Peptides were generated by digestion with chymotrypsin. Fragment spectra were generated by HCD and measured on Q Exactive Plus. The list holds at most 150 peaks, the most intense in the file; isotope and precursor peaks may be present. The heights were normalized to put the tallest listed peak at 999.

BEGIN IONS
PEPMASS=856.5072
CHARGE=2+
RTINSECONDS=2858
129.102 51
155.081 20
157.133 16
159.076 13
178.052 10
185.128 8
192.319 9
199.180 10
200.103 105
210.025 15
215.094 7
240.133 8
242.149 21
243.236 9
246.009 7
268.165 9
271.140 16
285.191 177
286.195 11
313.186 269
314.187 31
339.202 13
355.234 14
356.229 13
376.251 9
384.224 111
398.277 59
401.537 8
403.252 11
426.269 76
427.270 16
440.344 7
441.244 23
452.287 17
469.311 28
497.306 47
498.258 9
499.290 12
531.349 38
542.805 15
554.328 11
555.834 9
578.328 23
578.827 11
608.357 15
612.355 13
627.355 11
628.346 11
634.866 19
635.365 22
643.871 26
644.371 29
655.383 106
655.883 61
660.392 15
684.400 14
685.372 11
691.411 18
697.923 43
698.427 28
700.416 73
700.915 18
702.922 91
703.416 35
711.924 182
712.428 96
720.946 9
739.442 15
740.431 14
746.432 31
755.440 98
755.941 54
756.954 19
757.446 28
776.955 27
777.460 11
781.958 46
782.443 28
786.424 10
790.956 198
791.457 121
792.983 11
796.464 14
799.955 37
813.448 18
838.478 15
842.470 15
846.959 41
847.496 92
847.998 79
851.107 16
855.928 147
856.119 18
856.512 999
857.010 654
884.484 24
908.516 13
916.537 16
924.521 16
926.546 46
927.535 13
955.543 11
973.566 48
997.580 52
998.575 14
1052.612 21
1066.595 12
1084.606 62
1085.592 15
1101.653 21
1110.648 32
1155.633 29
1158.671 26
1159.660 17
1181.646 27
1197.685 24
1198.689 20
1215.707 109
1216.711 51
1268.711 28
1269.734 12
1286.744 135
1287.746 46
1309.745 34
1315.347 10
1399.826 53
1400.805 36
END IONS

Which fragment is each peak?
403.252 = y4+; 531.349 = y5+ +K; 660.392 = y6+ +E; 916.537 = y9+ +GAK; 973.566 = y10+ +G; 1101.653 = y11+ +K; 1158.671 = y12+ +G; 1215.707 = y13+ +G; 608.357 = y13++; 1286.744 = y14+ +A; 643.871 = y14++; 1399.826 = y15+ +I; 700.416 = y15++; 756.954 = y16++ +I; 200.103 = b3+ +AGA; 313.186 = b4+ +I; 426.269 = b5+ +I; 497.306 = b6+ +A; 554.328 = b7+ +G; 739.442 = b9+ +GK; 796.464 = b10+ +G; 924.521 = b12+ +GA; 1052.612 = b13+ +K; 1181.646 = b14+ +E; 1309.745 = b15+ +K; 655.383 = b15++; 711.924 = b16++ +I; 755.440 = b17++ +S; 790.956 = b18++ +A; 185.128 = y2-H2O+; 955.543 = y10-H2O+; 1197.685 = y13-H2O+; 1268.711 = y14-H2O+; 634.866 = y14-H2O++; 635.365 = y14-NH3++; 691.411 = y15-H2O++; 702.922 = b16-H2O++; 746.432 = b17-H2O++; 781.958 = b18-H2O++; 782.443 = b18-NH3++; 285.191 = a4+; 398.277 = a5+; 469.311 = a6+; 847.496 = precursor-H2O++; 159.076 = SA internal; 242.149 = GAI internal; 355.234 = GAII internal; 286.195 = a4+ 13C; 314.187 = b4+ 13C; 427.270 = b5+ 13C; 644.371 = y14++ 13C; 655.883 = b15++ 13C; 700.915 = y15++ 13C; 712.428 = b16++ 13C; 755.941 = b17++ 13C; 791.457 = b18++ 13C; 847.998 = precursor-H2O++ 13C; 1198.689 = y13-H2O+ 13C; 1216.711 = y13+ 13C; 1287.746 = y14+ 13C

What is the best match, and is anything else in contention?
AGAIIAGGKGGAKEKISAL (0.99)

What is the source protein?
Succinate--CoA ligase [ADP/GDP-forming] subunit alpha, mitochondrial (SUCLG1, P53597), residues 300 to 318.